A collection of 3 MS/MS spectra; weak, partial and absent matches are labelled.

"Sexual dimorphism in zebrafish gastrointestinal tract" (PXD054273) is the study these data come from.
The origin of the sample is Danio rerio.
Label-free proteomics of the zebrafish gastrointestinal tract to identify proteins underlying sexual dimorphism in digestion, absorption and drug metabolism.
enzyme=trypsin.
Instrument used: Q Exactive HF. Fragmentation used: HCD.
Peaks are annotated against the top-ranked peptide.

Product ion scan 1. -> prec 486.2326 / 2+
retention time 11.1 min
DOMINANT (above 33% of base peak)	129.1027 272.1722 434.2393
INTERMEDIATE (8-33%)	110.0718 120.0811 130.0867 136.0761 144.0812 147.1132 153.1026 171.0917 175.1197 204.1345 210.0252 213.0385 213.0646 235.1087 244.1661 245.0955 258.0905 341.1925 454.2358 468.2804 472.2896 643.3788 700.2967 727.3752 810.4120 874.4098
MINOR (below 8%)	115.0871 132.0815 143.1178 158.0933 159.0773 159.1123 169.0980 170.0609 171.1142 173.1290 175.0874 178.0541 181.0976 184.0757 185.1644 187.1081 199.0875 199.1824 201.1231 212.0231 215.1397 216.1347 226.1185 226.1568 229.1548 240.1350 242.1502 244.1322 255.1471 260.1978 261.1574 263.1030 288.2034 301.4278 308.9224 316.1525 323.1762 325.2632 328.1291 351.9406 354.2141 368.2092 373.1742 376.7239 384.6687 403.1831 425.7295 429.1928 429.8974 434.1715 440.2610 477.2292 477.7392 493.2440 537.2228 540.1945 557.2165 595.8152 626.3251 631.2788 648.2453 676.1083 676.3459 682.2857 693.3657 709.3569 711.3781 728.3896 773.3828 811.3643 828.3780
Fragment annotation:
147.1132  y1
204.1345  y2
341.1925  y3
440.2610  y4
626.3251  y6
727.3752  y7
874.4098  y8
245.0955  b2
631.2788  b6
384.6687  b7++
129.1027  y1-H2O
130.0867  y1-NH3
187.1081  y2-NH3
709.3569  y7-H2O
810.4120  y8-CH4SO
429.1928  y8-NH3++
181.0976  b2-CH4SO
328.1291  b3-H2O
454.2358  precursor-CH4SO++
477.2292  precursor-H2O++
110.0718  imm. H
Putative peptide: PM(+15.99)TGEVHGK
Reliability: 98%
Modifications: oxidation on M2 | Cleavages seen: 7 of 8 | Measured neutral mass: 970.451 Da | Termini: one end was not made by the enzyme

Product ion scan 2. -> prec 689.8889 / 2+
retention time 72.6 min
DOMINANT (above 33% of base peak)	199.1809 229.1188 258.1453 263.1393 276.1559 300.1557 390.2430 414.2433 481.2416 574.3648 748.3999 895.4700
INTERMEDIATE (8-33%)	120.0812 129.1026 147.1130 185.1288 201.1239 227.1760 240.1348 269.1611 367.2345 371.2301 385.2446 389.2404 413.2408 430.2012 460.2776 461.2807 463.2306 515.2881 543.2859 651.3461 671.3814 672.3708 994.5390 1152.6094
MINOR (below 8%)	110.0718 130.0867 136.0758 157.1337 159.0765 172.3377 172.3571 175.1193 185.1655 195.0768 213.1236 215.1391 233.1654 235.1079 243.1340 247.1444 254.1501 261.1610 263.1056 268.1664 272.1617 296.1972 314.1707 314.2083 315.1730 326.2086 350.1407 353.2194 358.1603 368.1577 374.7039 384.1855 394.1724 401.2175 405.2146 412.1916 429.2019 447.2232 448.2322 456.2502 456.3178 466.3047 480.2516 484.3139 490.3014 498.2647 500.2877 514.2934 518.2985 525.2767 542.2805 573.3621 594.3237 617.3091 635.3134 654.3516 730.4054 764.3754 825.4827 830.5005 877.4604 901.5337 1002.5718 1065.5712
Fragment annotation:
269.1611  y2
384.1855  y3
481.2416  y4
594.3237  y5
651.3461  y6
748.3999  y7
374.7039  y7++
895.4700  y8
994.5390  y9
1065.5712  y10
1152.6094  y11
227.1760  b2
314.2083  b3
385.2446  b4
484.3139  b5
463.2306  y4-H2O
877.4604  y8-H2O
296.1972  b3-H2O
367.2345  b4-H2O
466.3047  b5-H2O
199.1809  a2
456.3178  a5
240.1348  int SAV-H2O
254.1501  int ISA-H2O
258.1453  int SAV
268.1664  int PGI
272.1617  int ISA
371.2301  int ISAV
401.2175  int VFPG
405.2146  int SAVF
617.3091  int PGIPDH
110.0718  imm. H
120.0812  imm. F
Putative peptide: LISAVFPGIPDHL
Reliability: 99%
Modifications: none | Cleavages seen: 10 of 12 | Measured neutral mass: 1377.763 Da | Termini: one end was not made by the enzyme

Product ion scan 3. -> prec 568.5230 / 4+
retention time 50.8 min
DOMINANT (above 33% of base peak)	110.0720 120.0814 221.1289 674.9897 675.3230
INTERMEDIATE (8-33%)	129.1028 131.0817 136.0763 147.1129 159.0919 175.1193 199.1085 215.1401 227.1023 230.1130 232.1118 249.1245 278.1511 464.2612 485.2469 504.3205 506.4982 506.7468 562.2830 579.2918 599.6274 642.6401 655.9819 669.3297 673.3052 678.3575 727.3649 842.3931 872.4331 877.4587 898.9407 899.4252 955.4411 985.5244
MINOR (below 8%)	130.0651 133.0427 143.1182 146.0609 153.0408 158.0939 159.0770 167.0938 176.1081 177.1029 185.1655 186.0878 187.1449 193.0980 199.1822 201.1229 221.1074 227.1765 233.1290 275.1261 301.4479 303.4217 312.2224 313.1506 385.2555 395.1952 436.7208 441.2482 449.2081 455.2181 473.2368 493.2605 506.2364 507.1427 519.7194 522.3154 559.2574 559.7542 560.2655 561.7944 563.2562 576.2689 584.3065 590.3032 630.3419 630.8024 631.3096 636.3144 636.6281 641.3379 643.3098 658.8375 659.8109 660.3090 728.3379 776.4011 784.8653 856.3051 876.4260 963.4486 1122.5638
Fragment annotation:
175.1193  y1
464.2612  y4
579.2918  y5
678.3575  y6
872.4331  y8
436.7208  y8++
985.5244  y9
493.2605  y9++
1122.5638  y10
561.7944  y10++
658.8375  y11++
727.3649  y12++
485.2469  y12+++
784.8653  y13++
842.3931  y14++
898.9407  y15++
599.6274  y15+++
963.4486  y16++
642.6401  y16+++
674.9897  y17+++
506.4982  y17++++
249.1245  b2
158.0939  y1-NH3
221.1289  a2
199.1085  int PE-CO
227.1023  int PE
455.2181  int PELD
110.0720  imm. H
120.0814  imm. F
506.7468  y17++++ iso1
675.3230  y17+++ iso1
Putative peptide: TFPELDDHH(+57.02)HLGHVDAAFR
Reliability: 55%
Runners-up: TFPELDDHHH(+57.02)LGHVDAAFR [20%]; TFPELDDH(+57.02)HHLGHVDAAFR [10%]
The peaks do not settle the modification site.
Measured neutral mass: 2270.063 Da